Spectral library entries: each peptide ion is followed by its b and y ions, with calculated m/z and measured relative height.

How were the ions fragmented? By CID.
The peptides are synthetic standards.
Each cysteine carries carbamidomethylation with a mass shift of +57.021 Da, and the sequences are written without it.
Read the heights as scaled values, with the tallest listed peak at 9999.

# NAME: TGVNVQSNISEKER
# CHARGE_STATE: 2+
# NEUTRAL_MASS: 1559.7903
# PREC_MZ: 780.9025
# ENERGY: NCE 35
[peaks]
MZ 258.145 INT 499 (b3)
MZ 304.162 INT 837 (y2)
MZ 372.188 INT 939 (b4)
MZ 432.257 INT 2088 (y3)
MZ 438.233 INT 180 (y7²⁺)
MZ 471.256 INT 2575 (b5)
MZ 481.749 INT 276 (y8²⁺)
MZ 561.299 INT 819 (y4)
MZ 595.312 INT 1316 (y10²⁺)
MZ 599.315 INT 698 (b6)
MZ 629.325 INT 654 (b12²⁺)
MZ 648.331 INT 5805 (y5)
MZ 652.334 INT 6547 (y11²⁺)
MZ 686.347 INT 420 (b7)
MZ 701.868 INT 1162 (y12²⁺)
MZ 730.379 INT 857 (y13²⁺)
MZ 761.415 INT 1499 (y6)
MZ 800.390 INT 197 (b8)
MZ 875.458 INT 2627 (y7)
MZ 913.474 INT 793 (b9)
MZ 962.490 INT 9877 (y8)
MZ 1000.506 INT 271 (b10)
MZ 1090.549 INT 9999 (y9)
MZ 1129.548 INT 688 (b11)
MZ 1189.617 INT 2237 (y10)
MZ 1257.643 INT 479 (b12)
MZ 1303.660 INT 1133 (y11)
MZ 1386.686 INT 1249 (b13)
MZ 1402.729 INT 68 (y12)
$$$$

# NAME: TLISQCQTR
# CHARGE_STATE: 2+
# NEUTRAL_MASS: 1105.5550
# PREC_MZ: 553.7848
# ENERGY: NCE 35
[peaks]
MZ 175.119 INT 3725 (y1)
MZ 215.139 INT 3081 (b2)
MZ 276.167 INT 914 (y2)
MZ 328.223 INT 2285 (b3)
MZ 346.661 INT 212 (y5²⁺)
MZ 390.177 INT 343 (y6²⁺)
MZ 404.225 INT 513 (y3)
MZ 415.255 INT 1416 (b4)
MZ 503.261 INT 1859 (y8²⁺)
MZ 543.314 INT 1438 (b5)
MZ 564.256 INT 2075 (y4)
MZ 692.314 INT 6655 (y5)
MZ 703.344 INT 183 (b6)
MZ 779.346 INT 9999 (y6)
MZ 831.403 INT 2998 (b7)
MZ 892.431 INT 5258 (y7)
MZ 932.451 INT 1617 (b8)
$$$$

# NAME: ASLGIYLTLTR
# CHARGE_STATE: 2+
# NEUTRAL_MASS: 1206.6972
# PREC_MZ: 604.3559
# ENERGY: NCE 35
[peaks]
MZ 175.119 INT 141 (y1)
MZ 272.160 INT 216 (b3)
MZ 276.167 INT 773 (y2)
MZ 302.195 INT 47 (y5²⁺)
MZ 329.182 INT 552 (b4)
MZ 383.727 INT 65 (y6²⁺)
MZ 389.251 INT 1029 (y3)
MZ 440.269 INT 184 (y7²⁺)
MZ 442.266 INT 1929 (b5)
MZ 468.779 INT 170 (y8²⁺)
MZ 490.298 INT 2398 (y4)
MZ 525.321 INT 1500 (y9²⁺)
MZ 568.837 INT 635 (y10²⁺)
MZ 718.413 INT 870 (b7)
MZ 766.446 INT 9999 (y6)
MZ 819.461 INT 640 (b8)
MZ 879.530 INT 1346 (y7)
MZ 932.545 INT 419 (b9)
MZ 936.551 INT 4082 (y8)
MZ 1033.593 INT 421 (b10)
MZ 1049.635 INT 243 (y9)
MZ 1136.667 INT 15 (y10)
$$$$

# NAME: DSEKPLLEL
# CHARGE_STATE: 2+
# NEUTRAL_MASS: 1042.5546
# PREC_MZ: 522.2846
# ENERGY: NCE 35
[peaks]
MZ 203.066 INT 553 (b2)
MZ 261.145 INT 1699 (y2)
MZ 279.132 INT 8 (b5²⁺)
MZ 332.109 INT 504 (b3)
MZ 335.674 INT 16 (b6²⁺)
MZ 374.229 INT 745 (y3)
MZ 392.216 INT 821 (b7²⁺)
MZ 421.255 INT 157 (y7²⁺)
MZ 456.737 INT 9999 (b8²⁺)
MZ 460.204 INT 889 (b4)
MZ 464.771 INT 253 (y8²⁺)
MZ 487.313 INT 46 (y4)
MZ 557.257 INT 35 (b5)
MZ 584.365 INT 1743 (y5)
MZ 670.341 INT 1423 (b6)
MZ 712.460 INT 1241 (y6)
MZ 783.425 INT 7382 (b7)
MZ 841.503 INT 1279 (y7)
MZ 912.467 INT 8954 (b8)
MZ 928.535 INT 14 (y8)
$$$$

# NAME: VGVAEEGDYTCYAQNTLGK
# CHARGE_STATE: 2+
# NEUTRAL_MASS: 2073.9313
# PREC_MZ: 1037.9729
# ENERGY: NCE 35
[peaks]
MZ 317.218 INT 342 (y3)
MZ 327.203 INT 144 (b4)
MZ 418.266 INT 951 (y4)
MZ 456.245 INT 694 (b5)
MZ 532.309 INT 2193 (y5)
MZ 578.277 INT 27 (y10²⁺)
MZ 585.288 INT 1070 (b6)
MZ 642.309 INT 1075 (b7)
MZ 660.367 INT 2959 (y6)
MZ 717.322 INT 43 (y12²⁺)
MZ 731.405 INT 5561 (y7)
MZ 757.336 INT 2073 (b8)
MZ 810.354 INT 422 (y14²⁺)
MZ 874.875 INT 1610 (y15²⁺)
MZ 894.468 INT 4912 (y8)
MZ 910.394 INT 2510 (y16²⁺)
MZ 920.400 INT 2927 (b9)
MZ 959.928 INT 1448 (y17²⁺)
MZ 988.439 INT 705 (y18²⁺)
MZ 1021.447 INT 1903 (b10)
MZ 1054.499 INT 6708 (y9)
MZ 1155.546 INT 9999 (y10)
MZ 1181.478 INT 1575 (b11)
MZ 1318.610 INT 6088 (y11)
MZ 1344.541 INT 1844 (b12)
MZ 1415.578 INT 2115 (b13)
MZ 1433.637 INT 2152 (y12)
MZ 1490.658 INT 8564 (y13)
MZ 1543.637 INT 1765 (b14)
MZ 1619.701 INT 3789 (y14)
MZ 1657.680 INT 791 (b15)
MZ 1748.743 INT 1582 (y15)
MZ 1758.728 INT 610 (b16)
MZ 1819.780 INT 275 (y16)
MZ 1871.812 INT 1432 (b17)
MZ 1928.833 INT 280 (b18)
$$$$